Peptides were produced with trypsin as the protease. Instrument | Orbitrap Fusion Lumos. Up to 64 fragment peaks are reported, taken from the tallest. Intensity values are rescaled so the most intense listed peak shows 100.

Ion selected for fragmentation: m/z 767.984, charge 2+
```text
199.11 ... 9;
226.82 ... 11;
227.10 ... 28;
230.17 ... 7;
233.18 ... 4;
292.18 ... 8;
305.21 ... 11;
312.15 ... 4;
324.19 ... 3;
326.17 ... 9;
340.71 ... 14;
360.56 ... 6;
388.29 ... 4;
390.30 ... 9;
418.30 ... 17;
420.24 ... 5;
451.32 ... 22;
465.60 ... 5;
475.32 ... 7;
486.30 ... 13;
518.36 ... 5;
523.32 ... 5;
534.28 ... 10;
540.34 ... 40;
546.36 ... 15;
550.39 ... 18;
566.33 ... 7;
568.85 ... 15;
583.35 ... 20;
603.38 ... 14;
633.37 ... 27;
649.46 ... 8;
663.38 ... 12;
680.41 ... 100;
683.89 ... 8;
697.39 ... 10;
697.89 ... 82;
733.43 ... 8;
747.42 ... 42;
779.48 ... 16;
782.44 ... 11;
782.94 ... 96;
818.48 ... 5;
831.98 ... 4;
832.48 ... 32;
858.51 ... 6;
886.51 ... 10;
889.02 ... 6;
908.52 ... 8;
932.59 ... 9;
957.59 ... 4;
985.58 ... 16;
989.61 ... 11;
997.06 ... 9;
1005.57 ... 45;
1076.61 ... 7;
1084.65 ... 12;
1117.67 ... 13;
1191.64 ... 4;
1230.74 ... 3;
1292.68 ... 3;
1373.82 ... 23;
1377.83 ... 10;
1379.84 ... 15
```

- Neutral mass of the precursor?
  Result 1533.953 Da; calc: (m/z − 1.00728) × 2.

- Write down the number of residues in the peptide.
  Length: 9 residues.

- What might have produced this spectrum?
  [+304.2071]-IGAGPWVVK[+304.2071] (secure, 99%)

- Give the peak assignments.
  305.21 is tag ion, 390.30 is a1, 418.30 is b1, 451.32 is y1, 475.32 is b2, 518.36 is a3, 546.36 is b3, 550.39 is y2, 603.38 is b4, 649.46 is y3, 858.51 is a6, 886.51 is b6, 932.59 is y5, 985.58 is b7, 989.61 is y6, 1084.65 is b8, 1117.67 is y8

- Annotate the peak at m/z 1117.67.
  You are looking at y8 at m/z 1117.67, which corresponds to the last 8 residues (GAGPWVVK), charge 1+.

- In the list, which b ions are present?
  b1, b2, b3, b4, b6, b7 and b8.